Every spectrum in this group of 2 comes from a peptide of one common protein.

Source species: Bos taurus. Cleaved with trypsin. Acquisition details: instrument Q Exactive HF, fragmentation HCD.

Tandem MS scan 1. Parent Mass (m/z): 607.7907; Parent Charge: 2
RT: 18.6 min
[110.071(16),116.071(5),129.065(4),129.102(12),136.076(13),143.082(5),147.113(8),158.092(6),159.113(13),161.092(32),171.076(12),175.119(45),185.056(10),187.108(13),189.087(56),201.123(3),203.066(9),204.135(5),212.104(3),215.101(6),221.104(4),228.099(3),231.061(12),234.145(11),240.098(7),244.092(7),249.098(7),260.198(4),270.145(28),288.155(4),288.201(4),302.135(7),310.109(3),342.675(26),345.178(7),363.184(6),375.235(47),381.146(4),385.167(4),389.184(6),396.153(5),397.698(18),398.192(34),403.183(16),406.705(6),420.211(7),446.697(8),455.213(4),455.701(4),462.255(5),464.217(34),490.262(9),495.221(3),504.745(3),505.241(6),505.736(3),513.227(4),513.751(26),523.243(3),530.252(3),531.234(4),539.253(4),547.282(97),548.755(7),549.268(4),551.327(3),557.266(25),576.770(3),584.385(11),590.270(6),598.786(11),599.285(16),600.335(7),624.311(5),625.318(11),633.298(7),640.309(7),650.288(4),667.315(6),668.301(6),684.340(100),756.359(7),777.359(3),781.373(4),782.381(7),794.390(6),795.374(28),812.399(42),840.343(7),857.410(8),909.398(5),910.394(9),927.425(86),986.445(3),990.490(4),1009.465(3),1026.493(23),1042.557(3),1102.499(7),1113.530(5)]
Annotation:
175.119 y1
288.201 y2
375.235 y3
490.262 y4
547.282 y5
684.340 y6
342.675 y6 2+
812.399 y7
406.705 y7 2+
927.425 y8
464.217 y8 2+
1026.493 y9
513.751 y9 2+
1113.530 y10
557.266 y10 2+
189.087 b2
288.155 b3
403.183 b4
668.301 b6
840.343 b8
158.092 y1-NH3
530.252 y5-NH3
667.315 y6-NH3
794.390 y7-H2O
795.374 y7-NH3
397.698 y7-H2O 2+
398.192 y7-NH3 2+
910.394 y8-NH3
455.213 y8-H2O 2+
455.701 y8-NH3 2+
1009.465 y9-NH3
504.745 y9-H2O 2+
505.241 y9-NH3 2+
548.755 y10-NH3 2+
171.076 b2-H2O
270.145 b3-H2O
385.167 b4-H2O
513.227 b5-H2O
650.288 b6-H2O
161.092 a2
598.786 parent-H2O 2+
159.113 internal-SV-CO
185.056 internal-DS-H2O
187.108 internal-SV
201.123 internal-SL
203.066 internal-DS
215.101 internal-VD
244.092 internal-DQ
302.135 internal-SVD
110.071 H immonium
599.285 parent-H2O 2+ isotope
Plausible peptides:
- TSVDQHGDSLR (prob. 0.99)

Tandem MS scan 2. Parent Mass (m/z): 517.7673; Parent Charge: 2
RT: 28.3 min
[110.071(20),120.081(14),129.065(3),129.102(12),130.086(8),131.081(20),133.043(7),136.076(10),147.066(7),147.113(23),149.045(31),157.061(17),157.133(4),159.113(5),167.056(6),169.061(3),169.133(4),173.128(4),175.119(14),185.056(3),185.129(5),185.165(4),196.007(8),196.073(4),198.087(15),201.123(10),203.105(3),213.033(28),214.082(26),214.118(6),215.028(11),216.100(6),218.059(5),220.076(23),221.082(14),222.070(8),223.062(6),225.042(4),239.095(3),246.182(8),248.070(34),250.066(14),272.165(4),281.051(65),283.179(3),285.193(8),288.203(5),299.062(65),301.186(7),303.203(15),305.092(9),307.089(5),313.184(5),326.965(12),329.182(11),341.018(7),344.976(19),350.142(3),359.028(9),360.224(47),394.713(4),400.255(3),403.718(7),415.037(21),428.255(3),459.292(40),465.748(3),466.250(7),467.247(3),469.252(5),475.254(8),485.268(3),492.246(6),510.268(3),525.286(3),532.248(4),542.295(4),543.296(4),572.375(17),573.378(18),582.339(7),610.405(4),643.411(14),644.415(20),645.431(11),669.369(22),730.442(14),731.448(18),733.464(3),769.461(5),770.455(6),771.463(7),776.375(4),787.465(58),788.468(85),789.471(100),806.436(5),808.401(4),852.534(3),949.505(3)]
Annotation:
147.113 y1
246.182 y2
303.203 y3
360.224 y4
459.292 y5
572.375 y6
643.411 y7
730.442 y8
787.465 y9
248.070 b2
305.092 b3
129.102 y1-H2O
130.086 y1-NH3
285.193 y3-H2O
769.461 y9-H2O
220.076 a2
214.118 internal-VGG
313.184 internal-VGGV
329.182 internal-GSAI
133.043 C(cam) immonium
Plausible peptides:
- SC(+57.02)GSAIVGGVK (prob. 0.99)

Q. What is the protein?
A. KRT4 protein (KRT4, A4IFP2).

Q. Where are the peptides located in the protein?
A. SCGSAIVGGVK (16-26), TSVDQHGDSLR (349-359).

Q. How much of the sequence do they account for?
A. Coverage = 22/549 residues = 4%.